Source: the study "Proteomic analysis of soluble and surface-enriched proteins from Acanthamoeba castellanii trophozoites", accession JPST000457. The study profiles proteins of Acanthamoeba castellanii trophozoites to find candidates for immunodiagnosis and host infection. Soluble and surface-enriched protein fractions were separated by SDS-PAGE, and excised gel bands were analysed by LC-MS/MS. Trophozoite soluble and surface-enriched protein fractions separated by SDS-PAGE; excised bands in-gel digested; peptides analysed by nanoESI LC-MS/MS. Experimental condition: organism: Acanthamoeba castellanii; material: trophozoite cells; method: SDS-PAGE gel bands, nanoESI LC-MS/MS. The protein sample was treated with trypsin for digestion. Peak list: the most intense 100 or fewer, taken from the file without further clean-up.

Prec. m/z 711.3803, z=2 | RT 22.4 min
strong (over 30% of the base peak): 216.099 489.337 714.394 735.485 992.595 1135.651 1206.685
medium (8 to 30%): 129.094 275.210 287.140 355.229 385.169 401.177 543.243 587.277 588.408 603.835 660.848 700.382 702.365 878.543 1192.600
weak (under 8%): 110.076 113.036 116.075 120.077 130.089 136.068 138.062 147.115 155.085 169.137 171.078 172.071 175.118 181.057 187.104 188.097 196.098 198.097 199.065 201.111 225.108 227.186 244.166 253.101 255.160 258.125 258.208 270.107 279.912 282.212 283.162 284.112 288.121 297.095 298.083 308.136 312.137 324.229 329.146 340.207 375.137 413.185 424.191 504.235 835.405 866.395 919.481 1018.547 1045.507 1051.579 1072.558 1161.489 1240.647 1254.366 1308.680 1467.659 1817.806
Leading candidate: TNAE[Methyl]NE[Methyl]FVTIKK, 90%
Chemical formula: C63H104N16O21; Intensity explained: 51%; Cleavages seen: 9 of 11; Neutral mass: 1420.746 Da; Stretches of unproven order: T1-N2, T9-I10
Peak annotations:
| m/z | ion |
|---|---|
| 147.115 | y1 +K |
| 275.210 | y2 +K |
| 489.337 | y4 +TI |
| 588.408 | y5 +V |
| 735.485 | y6 +F |
| 878.543 | y7 +E[Methyl] |
| 992.595 | y8 +N |
| 1135.651 | y9 +E[Methyl] |
| 1206.685 | y10 +A |
| 603.835 | y10^2 |
| 216.099 | b2 +TN |
| 287.140 | b3 +A |
| 130.089 | y1-17 |
| 270.107 | b3-17 |